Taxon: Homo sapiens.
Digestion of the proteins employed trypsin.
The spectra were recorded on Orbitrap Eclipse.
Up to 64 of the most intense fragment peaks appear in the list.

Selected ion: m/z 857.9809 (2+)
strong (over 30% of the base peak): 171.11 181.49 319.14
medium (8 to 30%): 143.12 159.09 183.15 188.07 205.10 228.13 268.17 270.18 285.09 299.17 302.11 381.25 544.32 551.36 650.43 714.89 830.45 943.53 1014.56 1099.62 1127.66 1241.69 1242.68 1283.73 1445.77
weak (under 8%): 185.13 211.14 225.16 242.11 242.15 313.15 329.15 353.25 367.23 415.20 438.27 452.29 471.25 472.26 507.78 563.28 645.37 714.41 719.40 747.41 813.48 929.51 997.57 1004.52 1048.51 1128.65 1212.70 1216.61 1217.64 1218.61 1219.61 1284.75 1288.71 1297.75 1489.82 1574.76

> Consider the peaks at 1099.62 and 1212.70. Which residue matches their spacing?
The step is 113.08; leucine or isoleucine (L/I) has residue mass 113.08 and matches it.

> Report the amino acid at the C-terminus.
Tryptophan, written W.

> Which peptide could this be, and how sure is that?
AVVPLGLYTGQLALNW
Estimated probability: 99%

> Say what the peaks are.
{"y1": 205.10, "y2": 319.14, "y13": 1445.77, "b2": 171.11, "b3": 270.18, "b4": 367.23, "b7": 650.43, "b8": 813.48, "b11": 1099.62, "b12": 1212.70, "b13": 1283.73, "y2-NH3": 302.11, "y3-NH3": 415.20, "y9-NH3": 1048.51, "y11-H2O": 1217.64, "y11-NH3": 1218.61, "a2": 143.12, "PLG internal": 268.17, "GQL internal": 299.17, "PLGL internal": 381.25, "imm W": 159.09, "y11-NH3 iso1": 1219.61}

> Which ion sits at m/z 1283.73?
The ion b13 gives the peak at m/z 1283.73; it corresponds to the first 13 residues (AVVPLGLYTGQLA), charge 1+.

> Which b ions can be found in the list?
b2, b3, b4, b7, b8, b11, b12 and b13.